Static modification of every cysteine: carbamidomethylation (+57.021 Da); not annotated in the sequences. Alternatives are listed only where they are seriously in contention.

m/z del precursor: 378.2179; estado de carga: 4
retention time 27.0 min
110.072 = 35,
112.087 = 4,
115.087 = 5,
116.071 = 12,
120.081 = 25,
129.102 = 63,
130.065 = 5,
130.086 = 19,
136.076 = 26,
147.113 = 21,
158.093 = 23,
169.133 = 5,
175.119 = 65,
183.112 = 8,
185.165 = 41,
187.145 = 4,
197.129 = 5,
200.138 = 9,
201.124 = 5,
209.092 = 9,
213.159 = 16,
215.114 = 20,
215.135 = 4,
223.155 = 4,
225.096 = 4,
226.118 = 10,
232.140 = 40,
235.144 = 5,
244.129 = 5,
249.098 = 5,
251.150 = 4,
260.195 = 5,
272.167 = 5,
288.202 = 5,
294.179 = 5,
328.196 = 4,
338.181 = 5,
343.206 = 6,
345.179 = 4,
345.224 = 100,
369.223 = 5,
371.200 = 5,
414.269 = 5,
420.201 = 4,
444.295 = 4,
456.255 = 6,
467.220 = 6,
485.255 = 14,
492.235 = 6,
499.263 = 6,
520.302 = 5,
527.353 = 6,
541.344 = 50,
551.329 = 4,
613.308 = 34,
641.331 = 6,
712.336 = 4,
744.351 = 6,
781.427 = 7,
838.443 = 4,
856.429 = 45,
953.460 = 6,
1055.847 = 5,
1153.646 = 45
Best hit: IDKNNIRDPVIGR 99%
Mods: none
Formula: C64H112N22O20
Monoisotopic mass: 1508.8423 Da
Error: +0.1 ppm
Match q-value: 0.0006
Protein match: Angiotensin-converting enzyme (LOC408536, A0A7M7IMZ9)
Location: 111-123
Species: Apis mellifera
Observed mass: 1508.842 Da
What each peak is: y1 at 175.119 | y2 at 232.140 | y3 at 345.224 | y4 at 444.295 | y5 at 541.344 | y9++ at 520.302 | y10 at 1153.646 | b8++ at 485.255 | y1-NH3 at 158.093 | y2-NH3 at 215.114 | y3-NH3 at 328.196 | a2 at 201.124 | PV-CO internal at 169.133 | VI-CO internal at 185.165 | PV internal at 197.129 | VI internal at 213.159 | DK internal at 244.129 | NIRD internal at 499.263 | immonium R-NH3 at 112.087

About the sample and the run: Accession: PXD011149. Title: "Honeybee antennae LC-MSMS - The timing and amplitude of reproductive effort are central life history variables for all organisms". The sample was obtained from Apis mellifera. enzyme=trypsin. Data acquired on Q Exactive.